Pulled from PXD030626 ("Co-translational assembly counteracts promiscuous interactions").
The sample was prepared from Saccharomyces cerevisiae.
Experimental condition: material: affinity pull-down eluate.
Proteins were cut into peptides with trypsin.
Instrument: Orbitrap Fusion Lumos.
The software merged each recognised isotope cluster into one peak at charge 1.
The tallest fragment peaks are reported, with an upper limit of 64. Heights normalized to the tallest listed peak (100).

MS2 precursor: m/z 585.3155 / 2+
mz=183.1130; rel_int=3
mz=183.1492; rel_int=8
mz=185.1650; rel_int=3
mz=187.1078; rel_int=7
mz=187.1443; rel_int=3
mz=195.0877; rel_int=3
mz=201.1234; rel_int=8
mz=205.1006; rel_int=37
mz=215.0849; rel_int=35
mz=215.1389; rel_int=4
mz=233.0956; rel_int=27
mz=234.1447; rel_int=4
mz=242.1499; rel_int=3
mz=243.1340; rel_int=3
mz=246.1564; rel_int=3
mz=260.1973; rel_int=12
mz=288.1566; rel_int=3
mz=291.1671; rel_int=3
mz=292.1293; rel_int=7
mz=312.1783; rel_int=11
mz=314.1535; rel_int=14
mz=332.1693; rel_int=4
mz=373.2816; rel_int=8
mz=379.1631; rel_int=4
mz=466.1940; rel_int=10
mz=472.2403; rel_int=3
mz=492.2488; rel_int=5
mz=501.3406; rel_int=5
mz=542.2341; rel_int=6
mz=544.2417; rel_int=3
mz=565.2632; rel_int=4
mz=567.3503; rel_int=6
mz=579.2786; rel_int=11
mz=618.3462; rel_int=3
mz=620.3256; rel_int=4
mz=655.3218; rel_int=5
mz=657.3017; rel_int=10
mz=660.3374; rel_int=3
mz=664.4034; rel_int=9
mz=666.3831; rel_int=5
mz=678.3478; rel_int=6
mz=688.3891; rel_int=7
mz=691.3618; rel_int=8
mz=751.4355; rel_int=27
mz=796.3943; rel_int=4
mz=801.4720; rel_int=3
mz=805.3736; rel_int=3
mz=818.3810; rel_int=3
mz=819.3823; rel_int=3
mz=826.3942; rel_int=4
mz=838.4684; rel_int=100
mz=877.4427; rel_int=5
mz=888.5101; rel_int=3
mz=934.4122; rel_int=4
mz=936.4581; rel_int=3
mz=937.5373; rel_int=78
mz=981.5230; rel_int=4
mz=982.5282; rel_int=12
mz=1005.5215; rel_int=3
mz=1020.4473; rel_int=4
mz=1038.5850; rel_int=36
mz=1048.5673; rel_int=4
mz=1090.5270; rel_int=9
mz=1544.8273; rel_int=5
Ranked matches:
1. MTVSSYQILK [99%]
Mods: none
Error: +0.2 ppm
Cleavages seen: 8 of 9
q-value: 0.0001
Source protein: U3 small nucleolar RNA-associated protein 22 (UTP22, P53254)
Location: 480-489
Precursor neutral mass: 1168.616 Da
Residues the ladder does not order: L9-K10
Fragment annotation:
183.1130: int. TV-H2O
187.1078: int. VS
201.1234: int. TV
205.1006: a2
215.0849: b2-H2O
233.0956: b2
242.1499: int. QI
260.1973: y2
288.1566: int. TVS
292.1293: int. YQ
314.1535: b3-H2O
373.2816: y3
379.1631: int. SYQ
466.1940: int. SSYQ
492.2488: int. SYQI
501.3406: y4
664.4034: y5
751.4355: y6
838.4684: y7
937.5373: y8
1038.5850: y9